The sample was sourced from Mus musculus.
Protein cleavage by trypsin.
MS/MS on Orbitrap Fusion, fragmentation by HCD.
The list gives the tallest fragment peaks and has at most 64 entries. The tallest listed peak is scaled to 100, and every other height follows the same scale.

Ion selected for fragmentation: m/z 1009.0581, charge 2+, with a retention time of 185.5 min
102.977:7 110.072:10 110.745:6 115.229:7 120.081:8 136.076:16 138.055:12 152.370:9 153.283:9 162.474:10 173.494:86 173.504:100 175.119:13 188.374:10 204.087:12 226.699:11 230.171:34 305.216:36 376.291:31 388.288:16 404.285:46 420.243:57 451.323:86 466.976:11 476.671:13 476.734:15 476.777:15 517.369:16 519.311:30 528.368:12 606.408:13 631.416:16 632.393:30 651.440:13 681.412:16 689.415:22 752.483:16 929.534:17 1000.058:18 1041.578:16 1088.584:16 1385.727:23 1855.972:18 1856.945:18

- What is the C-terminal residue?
  K (lysine).

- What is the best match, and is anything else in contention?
  [TMTpro]-DVIGWTSSDTSLK[TMTpro] (99%)

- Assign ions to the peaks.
  tag ion 305.216
b1 420.243
y1 451.323
b2 519.311
b3 632.393
y3 651.440
b4 689.415
y4 752.483
parent-H2O²⁺ 1000.058
y7 1041.578
y10 1385.727

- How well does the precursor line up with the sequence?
  Since the calculated m/z is 1009.0585, the error works out to -0.4 ppm.